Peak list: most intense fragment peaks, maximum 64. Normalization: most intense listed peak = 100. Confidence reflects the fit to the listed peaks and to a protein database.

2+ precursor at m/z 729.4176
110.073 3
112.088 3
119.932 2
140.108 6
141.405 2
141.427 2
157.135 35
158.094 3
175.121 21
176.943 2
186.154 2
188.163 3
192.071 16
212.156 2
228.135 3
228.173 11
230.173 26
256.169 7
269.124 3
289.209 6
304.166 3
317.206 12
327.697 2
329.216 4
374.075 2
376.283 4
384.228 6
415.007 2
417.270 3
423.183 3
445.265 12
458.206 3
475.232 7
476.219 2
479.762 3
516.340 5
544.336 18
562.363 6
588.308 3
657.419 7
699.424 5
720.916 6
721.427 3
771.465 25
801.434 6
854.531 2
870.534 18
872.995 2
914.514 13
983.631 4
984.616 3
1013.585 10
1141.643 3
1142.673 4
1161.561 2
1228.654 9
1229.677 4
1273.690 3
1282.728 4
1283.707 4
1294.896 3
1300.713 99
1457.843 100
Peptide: [+229.1629]-SQVINVIGNER (0.99)
PTMs: a TMT 6/10/11-plex tag on the N-terminus
Chemical formula: C59[13C]4H109N18[15N]O20
Explained intensity: 53%
Taxon: Mus musculus
Fragment annotation: 112.088 = Imm-R-NH3; 158.094 = y1-NH3; 175.121 = y1; 230.173 = whole tag; 289.209 = a1; 304.166 = y2; 317.206 = b1; 384.228 = internal-NVIG; 417.270 = a2; 445.265 = b2; 458.206 = y4-NH3; 475.232 = y4; 516.340 = a3; 544.336 = b3; 657.419 = b4; 720.916 = precursor-NH3++; 771.465 = b5; 801.434 = y7; 870.534 = b6; 914.514 = y8; 1013.585 = y9; 1141.643 = y10; 1457.843 = precursor

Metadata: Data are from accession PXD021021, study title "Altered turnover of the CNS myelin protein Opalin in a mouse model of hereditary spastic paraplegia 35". organism=Mus musculus. The sample: material: brain myelin; mixed conditions: wild type and FA2H knockout at 6, 13 and 17 months. Proteins were proteolysed with trypsin. The mass spectrometer was LTQ Orbitrap Velos. Where isotope peaks gave a fragment's charge, it was converted to its singly charged m/z.